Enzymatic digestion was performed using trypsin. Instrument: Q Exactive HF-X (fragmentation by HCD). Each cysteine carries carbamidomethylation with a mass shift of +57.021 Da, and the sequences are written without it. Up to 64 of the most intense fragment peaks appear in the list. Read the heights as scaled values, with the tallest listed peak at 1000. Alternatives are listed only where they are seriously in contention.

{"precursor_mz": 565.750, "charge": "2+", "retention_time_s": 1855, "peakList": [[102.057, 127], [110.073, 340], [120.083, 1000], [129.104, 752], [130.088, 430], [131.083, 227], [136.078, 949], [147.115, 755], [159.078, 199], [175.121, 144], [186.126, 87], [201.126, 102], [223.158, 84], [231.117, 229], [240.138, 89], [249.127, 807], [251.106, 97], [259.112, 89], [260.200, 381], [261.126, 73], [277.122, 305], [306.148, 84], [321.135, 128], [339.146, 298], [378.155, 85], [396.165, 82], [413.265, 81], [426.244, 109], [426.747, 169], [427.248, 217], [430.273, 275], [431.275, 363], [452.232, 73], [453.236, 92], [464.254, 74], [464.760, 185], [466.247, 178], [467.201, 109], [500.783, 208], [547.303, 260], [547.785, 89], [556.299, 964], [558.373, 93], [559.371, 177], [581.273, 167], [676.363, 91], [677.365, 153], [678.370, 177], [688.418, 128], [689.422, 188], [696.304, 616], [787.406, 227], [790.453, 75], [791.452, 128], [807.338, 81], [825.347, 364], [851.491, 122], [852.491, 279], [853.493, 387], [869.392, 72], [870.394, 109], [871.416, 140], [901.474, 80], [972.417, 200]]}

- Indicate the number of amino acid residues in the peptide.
  It has 9 residues.

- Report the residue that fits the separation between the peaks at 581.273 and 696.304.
  The interval measures 115.031 and matches asparagine (N) with deamidation, residue mass 115.027.

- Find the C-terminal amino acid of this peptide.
  Residue: arginine (R).

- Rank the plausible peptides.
  1. SAFEN[+0.9840]DYQR, 0.99

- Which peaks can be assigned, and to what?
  {"175.121": "y1+ +R", "466.247": "y3+ +YQ", "581.273": "y4+ +D", "696.304": "y5+ +N[+0.9840]", "825.347": "y6+ +E", "972.417": "y7+ +F", "159.078": "b2+ +SA", "306.148": "b3+ +F", "807.338": "y6-H2O+", "131.083": "a2+", "102.057": "imm E", "120.083": "imm F", "136.078": "imm Y"}